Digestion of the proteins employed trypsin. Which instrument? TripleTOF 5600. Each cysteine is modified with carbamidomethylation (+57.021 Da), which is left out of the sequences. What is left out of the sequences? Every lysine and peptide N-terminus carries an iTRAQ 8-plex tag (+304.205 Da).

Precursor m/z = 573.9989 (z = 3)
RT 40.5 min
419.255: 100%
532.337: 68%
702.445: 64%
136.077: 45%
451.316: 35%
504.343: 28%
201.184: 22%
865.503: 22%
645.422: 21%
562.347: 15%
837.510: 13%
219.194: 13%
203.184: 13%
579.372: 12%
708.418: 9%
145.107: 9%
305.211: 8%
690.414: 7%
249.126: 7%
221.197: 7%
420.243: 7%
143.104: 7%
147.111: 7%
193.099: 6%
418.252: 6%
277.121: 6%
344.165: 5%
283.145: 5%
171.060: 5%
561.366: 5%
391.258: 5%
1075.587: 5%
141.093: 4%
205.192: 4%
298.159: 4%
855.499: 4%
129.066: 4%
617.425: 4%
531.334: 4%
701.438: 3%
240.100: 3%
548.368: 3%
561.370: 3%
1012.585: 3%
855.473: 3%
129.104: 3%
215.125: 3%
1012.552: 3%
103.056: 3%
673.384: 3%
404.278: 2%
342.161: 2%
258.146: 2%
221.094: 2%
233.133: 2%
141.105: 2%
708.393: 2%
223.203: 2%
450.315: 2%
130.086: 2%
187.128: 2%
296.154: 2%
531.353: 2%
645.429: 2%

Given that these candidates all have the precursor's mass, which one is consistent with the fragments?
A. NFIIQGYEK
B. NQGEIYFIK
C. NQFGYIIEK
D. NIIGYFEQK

It's D: NIIGYFEQK. b and y ion matches: 2 for A, 2 for B, 2 for C and 11 for D.

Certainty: 0.99
Explained peaks:
419.255  b1
532.337  b2
702.445  b4
136.077  Imm-Y
451.316  y1
504.343  a2
865.503  b5
645.422  b3
562.347  y2-NH3
837.510  a5
579.372  y2
708.418  y3
305.211  tag ion
690.414  y3-H2O
193.099  GY-CO internal
561.366  y2-H2O
391.258  a1
1075.587  y6
855.499  y4
617.425  a3
1012.585  b6
221.094  GY internal